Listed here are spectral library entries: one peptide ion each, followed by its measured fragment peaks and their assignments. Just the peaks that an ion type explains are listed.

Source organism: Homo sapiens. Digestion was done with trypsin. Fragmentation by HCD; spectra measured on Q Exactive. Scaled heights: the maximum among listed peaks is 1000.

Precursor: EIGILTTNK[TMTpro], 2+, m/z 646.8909
    pk 102.055 142 a1
    pk 143.118 751 internal-IG-CO
    pk 171.113 227 internal-IG
    pk 185.092 102 internal-TT-H2O
    pk 199.180 101 internal-IL-CO
    pk 203.103 63 internal-TT
    pk 215.139 1000 a2
    pk 225.123 951 b2-H2O
    pk 227.175 40 internal-IL
    pk 243.134 407 b2
    pk 282.145 480 b3-H2O
    pk 284.196 168 internal-IGI
    pk 300.155 753 b3
    pk 305.214 437 intact tag
    pk 385.244 249 a4
    pk 395.228 114 b4-H2O
    pk 413.239 154 b4
    pk 451.320 703 y1
    pk 548.335 89 y2-NH3
    pk 565.363 696 y2
    pk 649.384 64 y3-NH3
    pk 666.410 652 y3
    pk 749.443 42 y4-H2O
    pk 750.432 68 y4-NH3
    pk 767.458 717 y4
    pk 862.532 56 y5-H2O
    pk 880.541 416 y5
Estimated probability: 99%

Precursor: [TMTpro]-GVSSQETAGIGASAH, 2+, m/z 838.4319
    pk 101.071 18 imm. Q
    pk 102.055 19 imm. E
    pk 110.071 439 imm. H
    pk 143.118 15 internal-GI-CO
    pk 156.077 1000 y1
    pk 159.076 21 internal-AS
    pk 171.112 24 internal-GI
    pk 198.087 41 internal-SQ-H2O
    pk 209.103 39 y2-H2O
    pk 212.102 13 internal-TAG-H2O
    pk 216.098 44 internal-SQ
    pk 227.113 208 y2
    pk 228.134 17 internal-GIG
    pk 230.113 26 internal-TAG
    pk 258.108 14 internal-QE
    pk 296.135 22 y3-H2O
    pk 305.214 34 intact tag
    pk 314.145 163 y3
    pk 362.236 97 b1
    pk 385.182 47 y4
    pk 424.195 14 y5-H2O
    pk 433.309 56 a2
    pk 442.204 141 y5
    pk 461.304 118 b2
    pk 520.340 16 a3
    pk 548.336 118 b3
    pk 555.287 42 y6
    pk 607.372 15 a4
    pk 612.308 71 y7
    pk 617.356 32 b4-H2O
    pk 635.368 95 b4
    pk 683.343 30 y8
    pk 735.431 21 a5
    pk 745.412 24 b5-H2O
    pk 763.426 155 b5
    pk 784.395 37 y9
    pk 864.472 41 a6
    pk 892.470 178 b6
    pk 965.522 19 a7
    pk 975.504 45 b7-H2O
    pk 993.517 108 b7
    pk 1064.557 93 b8
    pk 1103.565 21 b9-H2O
    pk 1104.540 15 b9-NH3
    pk 1121.574 234 b9
    pk 1206.657 25 a10
    pk 1215.555 22 y13
    pk 1234.653 37 b10
    pk 1291.679 50 b11
Estimated probability: 99%

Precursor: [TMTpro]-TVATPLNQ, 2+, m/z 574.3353
    pk 101.071 107 imm. Q
    pk 147.076 398 y1
    pk 171.113 34 internal-VA
    pk 181.097 29 internal-TP-H2O
    pk 183.149 455 internal-PL-CO
    pk 199.108 24 internal-TP
    pk 211.144 281 internal-PL
    pk 228.134 29 internal-LN
    pk 243.109 58 y2-H2O
    pk 244.093 406 y2-NH3
    pk 261.119 363 y2
    pk 305.214 131 intact tag
    pk 312.191 22 internal-TPL
    pk 325.186 189 internal-PLN
    pk 357.177 35 y3-NH3
    pk 374.203 30 y3
    pk 378.267 56 a1
    pk 406.262 592 b1
    pk 454.230 84 y4-NH3
    pk 471.256 88 y4
    pk 477.335 121 a2
    pk 487.319 123 b2-H2O
    pk 505.330 633 b2
    pk 548.372 127 a3
    pk 558.357 31 b3-H2O
    pk 576.367 1000 b3
    pk 649.420 138 a4
    pk 659.404 622 b4-H2O
    pk 677.415 797 b4
    pk 756.456 27 b5-H2O
    pk 774.467 24 b5
    pk 859.554 52 a6
    pk 887.557 60 b6
Estimated probability: 99%